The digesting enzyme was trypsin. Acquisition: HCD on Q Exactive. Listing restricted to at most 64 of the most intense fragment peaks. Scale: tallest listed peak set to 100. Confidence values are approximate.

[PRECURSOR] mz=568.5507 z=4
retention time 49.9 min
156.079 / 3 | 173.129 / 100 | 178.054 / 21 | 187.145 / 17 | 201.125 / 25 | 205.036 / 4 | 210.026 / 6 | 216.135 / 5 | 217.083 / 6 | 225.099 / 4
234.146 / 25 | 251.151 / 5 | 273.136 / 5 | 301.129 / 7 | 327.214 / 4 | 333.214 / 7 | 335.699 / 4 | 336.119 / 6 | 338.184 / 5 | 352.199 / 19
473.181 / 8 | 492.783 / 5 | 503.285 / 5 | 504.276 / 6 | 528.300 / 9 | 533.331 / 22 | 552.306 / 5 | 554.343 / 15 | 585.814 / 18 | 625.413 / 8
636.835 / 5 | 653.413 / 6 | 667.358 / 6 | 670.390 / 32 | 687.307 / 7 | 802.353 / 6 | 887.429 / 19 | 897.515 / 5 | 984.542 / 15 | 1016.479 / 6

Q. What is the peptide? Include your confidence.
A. SLTLHYGDLTDASNLHSIVSK (0.99)

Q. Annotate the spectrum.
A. 173.129 -> a2; 201.125 -> b2; 216.135 -> y2-H2O; 217.083 -> internal TD; 225.099 -> internal HS; 234.146 -> y2; 251.151 -> internal LH; 273.136 -> internal HY-CO; 301.129 -> internal HY; 333.214 -> y3; 335.699 -> y6^2; 336.119 -> internal YGD; 338.184 -> internal LHS; 352.199 -> internal TLH; 473.181 -> internal HYGD; 492.783 -> y9^2; 528.300 -> y10^2; 533.331 -> y5; 552.306 -> b5; 585.814 -> y11^2; 670.390 -> y6; 887.429 -> b8; 897.515 -> y8; 984.542 -> y9

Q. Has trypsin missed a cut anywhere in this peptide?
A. The peptide contains none.

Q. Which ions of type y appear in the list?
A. y2, y3, y5, y6, y8, y9, y10 and y11.